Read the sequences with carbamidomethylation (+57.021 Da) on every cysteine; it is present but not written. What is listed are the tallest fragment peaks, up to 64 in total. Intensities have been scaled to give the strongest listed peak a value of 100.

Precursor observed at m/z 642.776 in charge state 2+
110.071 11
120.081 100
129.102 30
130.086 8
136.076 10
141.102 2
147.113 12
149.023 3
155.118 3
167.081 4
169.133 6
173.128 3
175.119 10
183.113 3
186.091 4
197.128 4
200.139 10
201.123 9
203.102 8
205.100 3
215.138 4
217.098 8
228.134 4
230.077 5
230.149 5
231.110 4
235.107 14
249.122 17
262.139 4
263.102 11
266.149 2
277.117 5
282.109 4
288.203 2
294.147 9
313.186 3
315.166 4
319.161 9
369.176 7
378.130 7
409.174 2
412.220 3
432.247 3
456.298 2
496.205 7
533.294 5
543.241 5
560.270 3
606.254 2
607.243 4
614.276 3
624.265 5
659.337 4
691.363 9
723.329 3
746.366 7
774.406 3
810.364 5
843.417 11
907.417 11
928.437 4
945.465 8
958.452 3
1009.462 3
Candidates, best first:
- FDDPSVQSDM[+15.9949]K (prob. 99%)
Modifications: oxidation on M10; Formula: C53H81N13O22S; Explained intensity: 60%; Cleavages seen: 9 of 10; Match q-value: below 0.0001
Fragment annotation: 120.081 is imm(F) | 129.102 is y1-H2O | 130.086 is y1-NH3 | 147.113 is y1 | 200.139 is VQ-CO internal | 228.134 is VQ internal | 230.149 is y2-CH4SO | 235.107 is a2 | 263.102 is b2 | 277.117 is y2-NH3 | 294.147 is y2 | 315.166 is SVQ internal | 378.130 is b3 | 409.174 is y3 | 412.220 is PSVQ internal | 496.205 is y4 | 560.270 is y5-CH4SO | 606.254 is y5-H2O | 607.243 is y5-NH3 | 614.276 is PSVQSD internal | 624.265 is y5 | 659.337 is y6-CH4SO | 723.329 is y6 | 746.366 is y7-CH4SO | 810.364 is y7 | 843.417 is y8-CH4SO | 907.417 is y8 | 958.452 is y9-CH4SO
Looks chimeric with: FEGNM[+15.9949]GTTLGDK, charge 2, m/z 643.29; its peaks: 262.139 is y2 | 319.161 is y3 | 432.247 is y4 | 533.294 is y5 | 691.363 is y7 | 1009.462 is y10

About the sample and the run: Source species: Schistosoma mansoni. The sample: material: male head; time: adult, 45 days after mouse infection; sex: male. For digestion, trypsin was used.